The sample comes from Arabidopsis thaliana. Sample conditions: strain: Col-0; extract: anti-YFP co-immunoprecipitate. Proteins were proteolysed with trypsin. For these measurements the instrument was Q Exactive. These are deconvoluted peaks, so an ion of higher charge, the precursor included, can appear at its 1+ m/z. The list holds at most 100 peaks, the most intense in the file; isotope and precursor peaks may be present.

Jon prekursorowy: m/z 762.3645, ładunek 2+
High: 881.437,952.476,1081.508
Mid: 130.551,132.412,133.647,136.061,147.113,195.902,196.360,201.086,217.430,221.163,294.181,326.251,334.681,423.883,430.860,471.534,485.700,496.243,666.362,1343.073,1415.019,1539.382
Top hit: EALEEASENGSLFK (prob. 0.90)
Modifications: none; Elemental formula: C65H102N16O26; Backbone bonds with an ion: 6 of 13; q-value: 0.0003; Protein match: (thale cress) hypothetical protein (At4g37100, A0A178UX01); Location: 53-66; Precursor neutral mass: 1522.714 Da; Order not fixed by the main ion series: E1-A2, L3-E4, S7-L12
Peak assignments:
- 147.113: y1
- 201.086: b2
- 294.181: y2
- 881.437: y8
- 952.476: y9
- 1081.508: y10